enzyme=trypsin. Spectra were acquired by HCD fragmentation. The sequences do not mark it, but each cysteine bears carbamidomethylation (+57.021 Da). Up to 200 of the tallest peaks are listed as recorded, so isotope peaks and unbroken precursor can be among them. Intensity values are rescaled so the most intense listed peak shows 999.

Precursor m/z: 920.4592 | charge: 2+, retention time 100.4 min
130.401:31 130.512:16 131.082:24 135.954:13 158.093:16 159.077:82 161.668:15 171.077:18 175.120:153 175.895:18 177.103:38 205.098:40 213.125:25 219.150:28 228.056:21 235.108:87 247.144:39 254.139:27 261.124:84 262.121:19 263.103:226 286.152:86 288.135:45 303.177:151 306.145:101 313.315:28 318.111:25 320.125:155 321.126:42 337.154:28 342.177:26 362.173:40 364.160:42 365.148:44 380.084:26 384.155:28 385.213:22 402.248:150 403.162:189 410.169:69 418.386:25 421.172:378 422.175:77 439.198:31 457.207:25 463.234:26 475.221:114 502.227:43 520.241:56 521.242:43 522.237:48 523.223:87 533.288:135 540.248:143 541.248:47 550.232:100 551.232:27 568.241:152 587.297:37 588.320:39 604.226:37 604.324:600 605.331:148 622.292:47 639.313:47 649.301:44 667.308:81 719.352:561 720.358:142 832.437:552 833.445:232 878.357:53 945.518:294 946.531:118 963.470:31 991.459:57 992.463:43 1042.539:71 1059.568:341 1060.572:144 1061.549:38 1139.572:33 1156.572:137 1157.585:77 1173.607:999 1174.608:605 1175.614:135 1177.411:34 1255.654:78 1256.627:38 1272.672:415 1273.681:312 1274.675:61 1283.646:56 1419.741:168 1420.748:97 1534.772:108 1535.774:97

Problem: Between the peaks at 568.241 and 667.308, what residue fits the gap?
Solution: The difference is 99.067, which corresponds to valine (V), residue mass 99.068.

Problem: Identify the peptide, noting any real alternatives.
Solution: TGFDFVNNLIDAMVQR [very high, 99%]

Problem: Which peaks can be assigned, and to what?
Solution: 175.120 is y1, 303.177 is y2, 402.248 is y3, 533.288 is y4, 604.324 is y5, 719.352 is y6, 832.437 is y7, 945.518 is y8, 1059.568 is y9, 1173.607 is y10, 1272.672 is y11, 1419.741 is y12, 1534.772 is y13, 159.077 is b2, 306.145 is b3, 421.172 is b4, 568.241 is b5, 667.308 is b6, 158.093 is y1-NH3, 286.152 is y2-NH3, 1042.539 is y9-NH3, 1156.572 is y10-NH3, 1255.654 is y11-NH3, 288.135 is b3-H2O, 403.162 is b4-H2O, 550.232 is b5-H2O, 649.301 is b6-H2O, 878.357 is b8-NH3, 991.459 is b9-NH3, 131.082 is a2, 540.248 is a5, 639.313 is a6, 177.103 is internal-GF-CO, 205.098 is internal-GF, 219.150 is internal-FV-CO, 235.108 is internal-FD-CO, 247.144 is internal-FV, 263.103 is internal-FD, 318.111 is internal-DAM, 320.125 is internal-GFD, 342.177 is internal-NNL, 362.173 is internal-DFV, 410.169 is internal-FDF, 321.126 is internal-GFD isotope, 422.175 is b4 isotope, 541.248 is a5 isotope, 551.232 is b5-H2O isotope, 605.331 is y5 isotope, 720.358 is y6 isotope, 833.445 is y7 isotope, 992.463 is b9-NH3 isotope, 1060.572 is y9 isotope, 1157.585 is y10-NH3 isotope, 1174.608 is y10 isotope, 1175.614 is y10 2nd isotope, 1273.681 is y11 isotope, 1274.675 is y11 2nd isotope, 1420.748 is y12 isotope, 1535.774 is y13 isotope

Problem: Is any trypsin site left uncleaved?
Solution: The peptide contains none.

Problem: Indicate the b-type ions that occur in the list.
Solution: b2, b3, b4, b5 and b6.